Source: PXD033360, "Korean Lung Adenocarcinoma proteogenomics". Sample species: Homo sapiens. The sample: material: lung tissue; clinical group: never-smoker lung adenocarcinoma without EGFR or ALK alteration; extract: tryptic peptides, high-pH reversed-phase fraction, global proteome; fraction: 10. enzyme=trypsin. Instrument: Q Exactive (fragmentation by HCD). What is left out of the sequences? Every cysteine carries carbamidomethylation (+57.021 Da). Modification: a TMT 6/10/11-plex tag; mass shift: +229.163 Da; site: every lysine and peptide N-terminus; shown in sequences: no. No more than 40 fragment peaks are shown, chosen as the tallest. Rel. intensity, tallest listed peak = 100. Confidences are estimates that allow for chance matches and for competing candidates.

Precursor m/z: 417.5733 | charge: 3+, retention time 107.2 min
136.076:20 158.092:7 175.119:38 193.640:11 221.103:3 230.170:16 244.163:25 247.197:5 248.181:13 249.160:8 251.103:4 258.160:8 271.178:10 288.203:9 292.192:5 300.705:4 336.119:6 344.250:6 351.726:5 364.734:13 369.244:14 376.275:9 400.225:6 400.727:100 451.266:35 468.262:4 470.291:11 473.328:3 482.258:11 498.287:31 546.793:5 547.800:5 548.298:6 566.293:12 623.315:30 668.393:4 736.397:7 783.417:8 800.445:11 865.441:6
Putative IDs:
1. REIGDYIR - 99%
Modified residues: only the fixed ones | Elemental formula: C52[13C]4H92N15[15N]O16 | Calculated monoisotopic mass: 1249.6982 Da | Share of listed intensity explained: 71% | Source protein: H/ACA ribonucleoprotein complex subunit DKC1 (DKC1, O60832) | Protein positions: 81-88 | Order not shown by the fragments: none
What each peak is: 400.727 b5++ | 175.119 y1 | 451.266 y3 | 498.287 b2-NH3 | 623.315 y5 | 136.076 immonium Y | 230.170 whole tag | 566.293 y4 | 482.258 b6++ | 800.445 b5 | 193.640 b1++ | 271.178 y2-NH3 | 288.203 y2 | 258.160 b2++ | 783.417 b5-NH3 | 736.397 y6 | 158.092 y1-NH3 | 865.441 y7 | 336.119 internal-GDY | 668.393 b4-NH3